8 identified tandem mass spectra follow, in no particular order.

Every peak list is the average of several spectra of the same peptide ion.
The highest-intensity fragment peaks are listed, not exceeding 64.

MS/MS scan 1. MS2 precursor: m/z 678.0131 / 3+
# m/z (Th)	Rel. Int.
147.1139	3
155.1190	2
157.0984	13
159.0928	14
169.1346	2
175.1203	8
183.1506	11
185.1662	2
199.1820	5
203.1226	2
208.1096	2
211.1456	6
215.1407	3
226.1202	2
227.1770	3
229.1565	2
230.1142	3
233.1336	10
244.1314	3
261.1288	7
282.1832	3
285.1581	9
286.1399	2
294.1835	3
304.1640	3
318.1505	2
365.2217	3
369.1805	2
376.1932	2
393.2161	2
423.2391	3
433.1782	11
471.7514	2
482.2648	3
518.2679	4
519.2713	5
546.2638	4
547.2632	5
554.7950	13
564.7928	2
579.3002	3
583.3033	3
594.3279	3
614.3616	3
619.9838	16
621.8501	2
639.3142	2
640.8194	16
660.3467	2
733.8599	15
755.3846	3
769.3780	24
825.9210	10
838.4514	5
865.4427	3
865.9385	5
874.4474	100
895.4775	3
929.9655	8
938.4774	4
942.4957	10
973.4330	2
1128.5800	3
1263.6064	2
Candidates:
  GVQPIAWGDALRESEFTR (99%)
Modified residues: none | Chemical formula: C90H138N26O28 | Theoretical neutral mass: 2031.0174 Da | Share of listed intensity explained: 64% | Bond coverage: 11 of 17
Explained peaks: 157.0984 (b2), 159.0928 (W immonium), 175.1203 (y1), 183.1506 (PI-CO internal), 211.1456 (PI internal), 226.1202 (QP internal), 282.1832 (PIA internal), 285.1581 (b3), 423.2391 (y3), 519.2713 (y8++), 554.7950 (y9++), 583.3033 (y15+++), 639.3142 (y5), 640.8194 (y11++), 733.8599 (y12++), 769.3780 (y13++), 825.9210 (y14++), 865.4427 (y15-H2O++), 865.9385 (y15-NH3++), 874.4474 (y15++), 929.9655 (y16-NH3++), 938.4774 (y16++), 1263.6064 (y11-NH3)

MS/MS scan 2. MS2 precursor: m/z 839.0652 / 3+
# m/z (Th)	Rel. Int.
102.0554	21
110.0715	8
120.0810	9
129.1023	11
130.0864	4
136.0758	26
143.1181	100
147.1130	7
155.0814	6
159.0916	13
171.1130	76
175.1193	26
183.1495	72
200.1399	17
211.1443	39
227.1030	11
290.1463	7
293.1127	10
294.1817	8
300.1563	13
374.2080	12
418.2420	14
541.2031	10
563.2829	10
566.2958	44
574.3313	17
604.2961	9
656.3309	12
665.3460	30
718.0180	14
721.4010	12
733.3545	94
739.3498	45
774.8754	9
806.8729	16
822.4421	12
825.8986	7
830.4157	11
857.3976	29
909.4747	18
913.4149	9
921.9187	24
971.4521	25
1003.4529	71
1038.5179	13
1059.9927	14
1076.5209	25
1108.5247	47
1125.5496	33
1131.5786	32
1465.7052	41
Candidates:
  GLEPIYETM[Oxidation]PGWSESTFGVKDR (99%)
Modified residues: oxidation on M9 | Chemical formula: C112H167N27O37S | Theoretical neutral mass: 2514.1737 Da | Share of listed intensity explained: 85% | Bond coverage: 18 of 21
Explained peaks: 102.0554 (E immonium), 120.0810 (F immonium), 136.0758 (Y immonium), 143.1181 (a2), 155.0814 (PG internal), 159.0916 (W immonium), 171.1130 (b2), 175.1193 (y1), 183.1495 (PI-CO internal), 211.1443 (PI internal), 227.1030 (EP internal), 290.1463 (y2), 293.1127 (YE internal), 300.1563 (b3), 374.2080 (PIY internal), 418.2420 (y3), 541.2031 (YETM[Oxidation] internal), 563.2829 (y10++), 574.3313 (y5), 604.2961 (PIYET internal), 656.3309 (y11++), 721.4010 (y6), 733.3545 (y13++), 739.3498 (y19+++), 774.8754 (y14-CH4SO++), 806.8729 (y14++), 822.4421 (y7), 857.3976 (y15++), 909.4747 (y8), 913.4149 (y16-NH3++), 921.9187 (y16++), 971.4521 (y17-CH4SO++), 1003.4529 (y17++), 1038.5179 (y9), 1059.9927 (y18++), 1076.5209 (y19-CH4SO++), 1108.5247 (y19++), 1125.5496 (y10), 1465.7052 (y13)

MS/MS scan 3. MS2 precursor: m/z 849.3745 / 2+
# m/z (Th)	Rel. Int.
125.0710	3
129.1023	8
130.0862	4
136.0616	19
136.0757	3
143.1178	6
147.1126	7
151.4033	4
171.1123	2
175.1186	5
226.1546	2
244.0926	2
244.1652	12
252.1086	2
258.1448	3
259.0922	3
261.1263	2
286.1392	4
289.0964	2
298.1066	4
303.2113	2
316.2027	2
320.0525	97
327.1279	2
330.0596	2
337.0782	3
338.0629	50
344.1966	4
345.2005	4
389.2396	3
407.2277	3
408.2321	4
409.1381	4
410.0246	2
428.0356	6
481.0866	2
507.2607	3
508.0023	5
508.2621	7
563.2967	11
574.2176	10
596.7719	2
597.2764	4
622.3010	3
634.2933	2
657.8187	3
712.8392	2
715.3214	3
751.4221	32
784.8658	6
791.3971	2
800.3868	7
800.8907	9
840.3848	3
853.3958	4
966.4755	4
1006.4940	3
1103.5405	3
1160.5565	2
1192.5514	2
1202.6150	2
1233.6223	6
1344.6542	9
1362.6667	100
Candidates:
  GIDAT[Phospho]GHIDYADLEK (90%)
Modified residues: phosphorylation on T5 | Chemical formula: C70H109N18O29P | Theoretical neutral mass: 1696.7345 Da | Share of listed intensity explained: 14% | Bond coverage: 8 of 14
Explained peaks: 129.1023 (y1-H2O), 130.0862 (y1-NH3), 136.0757 (Y immonium), 143.1178 (a2), 147.1126 (y1), 171.1123 (b2), 258.1448 (a3), 286.1392 (b3), 389.2396 (y3), 622.3010 (y11-H3PO4++), 634.2933 (b7-H3PO4), 657.8187 (y12-H3PO4++), 800.3868 (prec-H3PO4++), 800.8907 (prec-H3PO4++ iso1), 853.3958 (y7), 966.4755 (y8), 1103.5405 (y9), 1160.5565 (y10)

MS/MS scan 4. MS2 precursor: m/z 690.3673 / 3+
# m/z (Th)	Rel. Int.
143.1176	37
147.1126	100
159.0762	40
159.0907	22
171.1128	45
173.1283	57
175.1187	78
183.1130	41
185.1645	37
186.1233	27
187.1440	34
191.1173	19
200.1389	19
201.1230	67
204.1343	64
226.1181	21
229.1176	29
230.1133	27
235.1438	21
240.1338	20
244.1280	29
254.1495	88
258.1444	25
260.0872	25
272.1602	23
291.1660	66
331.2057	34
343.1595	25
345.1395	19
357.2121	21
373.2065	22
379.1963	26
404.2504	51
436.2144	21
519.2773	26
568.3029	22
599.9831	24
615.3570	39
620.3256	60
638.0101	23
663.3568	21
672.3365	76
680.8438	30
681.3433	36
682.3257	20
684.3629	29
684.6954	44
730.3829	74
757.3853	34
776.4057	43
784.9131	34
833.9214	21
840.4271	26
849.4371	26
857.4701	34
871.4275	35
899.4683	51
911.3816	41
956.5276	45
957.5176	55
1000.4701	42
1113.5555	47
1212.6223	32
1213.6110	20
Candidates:
  GTLTQDKIVLENHTDISGK (99%)
Modified residues: none | Chemical formula: C88H149N25O32 | Theoretical neutral mass: 2068.0800 Da | Share of listed intensity explained: 60% | Bond coverage: 16 of 18
Explained peaks: 147.1126 (y1), 159.0762 (b2), 173.1283 (IS-CO internal), 183.1130 (IS-H2O internal), 186.1233 (y2-H2O), 201.1230 (IS internal), 204.1343 (y2), 229.1176 (DI internal), 230.1133 (TQ internal), 240.1338 (ISG-H2O internal), 244.1280 (DK internal), 254.1495 (b3-H2O), 258.1444 (ISG internal), 272.1602 (b3), 291.1660 (y3), 345.1395 (TQD internal), 357.2121 (DKI internal), 373.2065 (b4), 379.1963 (y7++), 404.2504 (y4), 436.2144 (y8++), 519.2773 (y5), 599.9831 (y16+++), 620.3256 (y6), 663.3568 (y12++), 684.3629 (prec-H2O+++), 684.6954 (prec-NH3+++), 757.3853 (y7), 776.4057 (y14-NH3++), 784.9131 (y14++), 857.4701 (b8), 871.4275 (y8), 899.4683 (y16++), 1000.4701 (y9), 1113.5555 (y10), 1212.6223 (y11), 1213.6110 (y11 iso1)

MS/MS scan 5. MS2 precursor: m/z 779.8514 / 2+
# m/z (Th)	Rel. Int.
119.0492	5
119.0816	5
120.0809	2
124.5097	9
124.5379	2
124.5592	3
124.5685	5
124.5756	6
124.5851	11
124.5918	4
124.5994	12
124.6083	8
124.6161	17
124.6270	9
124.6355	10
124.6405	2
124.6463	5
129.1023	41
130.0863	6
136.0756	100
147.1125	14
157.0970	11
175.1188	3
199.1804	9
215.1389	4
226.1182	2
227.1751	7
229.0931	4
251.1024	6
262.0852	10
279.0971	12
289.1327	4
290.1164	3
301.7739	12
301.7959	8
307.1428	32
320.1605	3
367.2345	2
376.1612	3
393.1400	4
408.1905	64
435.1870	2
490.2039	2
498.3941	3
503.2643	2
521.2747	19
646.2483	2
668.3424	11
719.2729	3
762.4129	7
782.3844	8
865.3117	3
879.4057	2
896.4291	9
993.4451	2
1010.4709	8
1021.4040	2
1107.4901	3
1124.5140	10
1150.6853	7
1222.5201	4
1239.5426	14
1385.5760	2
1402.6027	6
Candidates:
  GVYDNNNNFITC[Carbamidomethyl]K (99%)
Modified residues: carbamidomethylation on C12 | Chemical formula: C66H99N19O23S | Theoretical neutral mass: 1557.6882 Da | Share of listed intensity explained: 71% | Bond coverage: 11 of 12
Explained peaks: 120.0809 (F immonium), 129.1023 (a2), 130.0863 (y1-NH3), 136.0756 (Y immonium), 147.1125 (y1), 157.0970 (b2), 215.1389 (IT internal), 229.0931 (NN internal), 251.1024 (YD-CO internal), 262.0852 (TC[Carbamidomethyl] internal), 279.0971 (YD internal), 289.1327 (y2-H2O), 290.1164 (y2-NH3), 307.1428 (y2), 320.1605 (b3), 376.1612 (NNF internal), 393.1400 (YDN internal), 408.1905 (y3), 435.1870 (b4), 490.2039 (NNNF internal), 503.2643 (y4-H2O), 521.2747 (y4), 646.2483 (b6-NH3), 668.3424 (y5), 782.3844 (y6), 879.4057 (y7-NH3), 896.4291 (y7), 993.4451 (y8-NH3), 1010.4709 (y8), 1021.4040 (b9-NH3), 1107.4901 (y9-NH3), 1124.5140 (y9), 1222.5201 (y10-NH3), 1239.5426 (y10), 1385.5760 (y11-NH3), 1402.6027 (y11)

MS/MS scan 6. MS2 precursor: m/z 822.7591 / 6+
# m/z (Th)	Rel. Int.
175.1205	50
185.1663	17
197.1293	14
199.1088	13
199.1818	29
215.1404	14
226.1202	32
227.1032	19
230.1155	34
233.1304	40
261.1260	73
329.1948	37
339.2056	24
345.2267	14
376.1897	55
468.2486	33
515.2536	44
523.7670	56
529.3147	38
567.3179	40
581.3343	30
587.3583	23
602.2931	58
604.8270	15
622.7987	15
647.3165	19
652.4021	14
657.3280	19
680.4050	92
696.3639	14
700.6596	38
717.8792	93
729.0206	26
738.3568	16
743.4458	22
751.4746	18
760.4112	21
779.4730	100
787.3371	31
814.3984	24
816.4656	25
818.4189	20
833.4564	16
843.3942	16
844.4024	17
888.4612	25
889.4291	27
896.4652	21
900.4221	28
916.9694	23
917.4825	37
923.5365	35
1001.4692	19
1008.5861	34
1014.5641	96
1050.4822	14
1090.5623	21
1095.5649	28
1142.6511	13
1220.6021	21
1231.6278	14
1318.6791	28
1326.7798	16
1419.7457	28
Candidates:
  GSQNRDEITKDGFQSNHAGGILGGISSGQQIIAHMALKPTSSITVPGR (90%)
Modified residues: none | Chemical formula: C209H344N66O70S | Theoretical neutral mass: 4930.5108 Da | Share of listed intensity explained: 25% | Bond coverage: 16 of 47
Explained peaks: 175.1205 (y1), 329.1948 (y3), 529.3147 (y5), 622.7987 (b11++), 700.6596 (b20+++), 738.3568 (b21+++), 787.3371 (b7), 816.4656 (y8), 833.4564 (y16++), 889.4291 (b16++), 900.4221 (b8), 1001.4692 (b9), 1014.5641 (y10), 1050.4822 (b20++), 1142.6511 (y11), 1220.6021 (b24++), 1326.7798 (y13)

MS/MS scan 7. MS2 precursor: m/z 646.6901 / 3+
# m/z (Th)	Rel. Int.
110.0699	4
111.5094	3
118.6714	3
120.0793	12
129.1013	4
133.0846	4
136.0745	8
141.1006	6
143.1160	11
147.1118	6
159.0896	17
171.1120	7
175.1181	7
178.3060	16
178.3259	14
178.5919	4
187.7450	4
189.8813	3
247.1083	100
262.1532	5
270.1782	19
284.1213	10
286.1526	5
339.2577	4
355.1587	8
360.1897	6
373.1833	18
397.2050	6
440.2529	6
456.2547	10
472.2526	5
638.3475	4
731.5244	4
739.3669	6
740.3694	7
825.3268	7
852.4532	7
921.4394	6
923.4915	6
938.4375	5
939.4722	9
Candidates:
  GIVWPDAIAPFQVAILPM (90%)
Modified residues: none | Chemical formula: C94H144N20O22S | Theoretical neutral mass: 1937.0485 Da | Share of listed intensity explained: 62% | Bond coverage: 8 of 17
Explained peaks: 120.0793 (F immonium), 143.1160 (a2), 159.0896 (W immonium), 171.1120 (b2), 247.1083 (y2), 270.1782 (b3), 284.1213 (PDA internal), 286.1526 (VW internal), 360.1897 (y3), 373.1833 (PFQ internal), 397.2050 (PDAI internal), 456.2547 (b4), 472.2526 (PFQV internal), 739.3669 (b7), 852.4532 (b8), 923.4915 (b9)

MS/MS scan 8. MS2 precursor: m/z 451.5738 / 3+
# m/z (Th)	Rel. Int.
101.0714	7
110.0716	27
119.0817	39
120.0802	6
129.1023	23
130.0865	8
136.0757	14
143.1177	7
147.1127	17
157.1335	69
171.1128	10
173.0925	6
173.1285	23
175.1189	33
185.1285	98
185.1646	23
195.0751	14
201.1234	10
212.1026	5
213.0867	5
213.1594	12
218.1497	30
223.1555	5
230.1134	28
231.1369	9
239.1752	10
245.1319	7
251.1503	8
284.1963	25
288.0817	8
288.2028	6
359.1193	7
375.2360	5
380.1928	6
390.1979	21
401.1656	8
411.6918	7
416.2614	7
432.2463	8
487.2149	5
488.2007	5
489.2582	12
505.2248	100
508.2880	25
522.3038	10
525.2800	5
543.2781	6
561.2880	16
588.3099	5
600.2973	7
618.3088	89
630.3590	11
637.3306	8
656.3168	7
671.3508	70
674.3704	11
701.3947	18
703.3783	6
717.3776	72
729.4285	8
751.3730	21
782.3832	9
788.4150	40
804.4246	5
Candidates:
  HLTHINDFTVR (90%)
Modified residues: none | Chemical formula: C60H93N19O17 | Theoretical neutral mass: 1351.6997 Da | Share of listed intensity explained: 12% | Bond coverage: 7 of 10
Explained peaks: 110.0716 (H immonium), 120.0802 (F immonium), 175.1189 (y1), 223.1555 (a2), 245.1319 (b4++), 251.1503 (b2), 375.2360 (y3), 489.2582 (b4), 522.3038 (y4), 543.2781 (y9-NH3++), 637.3306 (y5), 751.3730 (y6)

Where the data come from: The material is from Escherichia coli. Note that fragmentation was by HCD.